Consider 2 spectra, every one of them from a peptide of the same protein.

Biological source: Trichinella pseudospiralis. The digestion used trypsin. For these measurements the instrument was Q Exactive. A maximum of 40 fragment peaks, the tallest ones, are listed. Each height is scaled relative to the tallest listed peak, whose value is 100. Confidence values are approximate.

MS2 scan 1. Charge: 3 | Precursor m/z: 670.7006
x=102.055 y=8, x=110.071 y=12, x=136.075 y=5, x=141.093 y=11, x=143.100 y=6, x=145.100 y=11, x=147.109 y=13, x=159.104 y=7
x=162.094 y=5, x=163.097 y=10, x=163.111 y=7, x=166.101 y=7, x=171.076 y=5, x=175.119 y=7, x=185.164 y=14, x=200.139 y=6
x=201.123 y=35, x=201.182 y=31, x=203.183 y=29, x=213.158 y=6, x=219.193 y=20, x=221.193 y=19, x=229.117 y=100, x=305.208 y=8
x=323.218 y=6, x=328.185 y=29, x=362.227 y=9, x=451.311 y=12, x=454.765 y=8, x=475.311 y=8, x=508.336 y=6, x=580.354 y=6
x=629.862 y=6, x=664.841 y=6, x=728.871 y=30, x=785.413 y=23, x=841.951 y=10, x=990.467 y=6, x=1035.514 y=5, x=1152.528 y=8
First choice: VEVILGAHRPNEDEK[+304.2054]
Probability: 99%
Assignments:
  229.117 b(2)
  201.123 a(2)
  728.871 y(10)++
  328.185 b(3)
  785.413 y(11)++
  185.164 internal VI-CO
  451.311 y(1)
  110.071 imm. H
  841.951 y(12)++
  305.208 tag ion
  102.055 imm. E
  580.354 y(2)
  213.158 internal VI
  664.841 y(8)++
  1035.514 y(6)

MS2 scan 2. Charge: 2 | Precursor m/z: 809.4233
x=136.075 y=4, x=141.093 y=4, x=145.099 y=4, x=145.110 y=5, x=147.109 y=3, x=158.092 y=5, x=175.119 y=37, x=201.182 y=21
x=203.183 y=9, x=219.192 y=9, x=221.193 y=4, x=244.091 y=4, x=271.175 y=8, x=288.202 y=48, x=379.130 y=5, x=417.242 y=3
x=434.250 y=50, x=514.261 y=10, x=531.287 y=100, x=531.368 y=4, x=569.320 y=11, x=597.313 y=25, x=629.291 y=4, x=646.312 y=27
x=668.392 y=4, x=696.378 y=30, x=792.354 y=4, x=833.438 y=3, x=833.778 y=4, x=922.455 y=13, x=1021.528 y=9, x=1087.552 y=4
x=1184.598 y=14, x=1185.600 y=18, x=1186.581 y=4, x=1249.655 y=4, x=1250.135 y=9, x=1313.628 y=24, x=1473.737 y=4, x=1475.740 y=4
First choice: [+304.2054]-EYVIYN[+0.9840]NEIR
Probability: 99%
Assignments:
  531.287 y(4)
  434.250 b(1)
  288.202 y(2)
  175.119 y(1)
  696.378 b(3)
  646.312 y(5)
  597.313 b(2)
  1313.628 b(8)-NH3
  1185.600 y(9) isotope
  1184.598 y(9)
  922.455 y(7)
  569.320 a(2)
  514.261 y(4)-NH3
  1021.528 y(8)
  271.175 y(2)-NH3
  158.092 y(1)-NH3
  244.091 internal NE
  792.354 y(6)-NH3
  668.392 a(3)
  136.075 imm. Y
  1087.552 b(6)
  629.291 y(5)-NH3
  417.242 y(3)

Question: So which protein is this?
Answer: Chymotrypsin-like elastase family member 1 (CELA1, A0A0V1G1I2).

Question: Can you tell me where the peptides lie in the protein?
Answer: VEVILGAHRPNEDEK (553-567), EYVIYNNEIR (599-608).

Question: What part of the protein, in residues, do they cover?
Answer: 3% of the protein: 25 of 889 residues.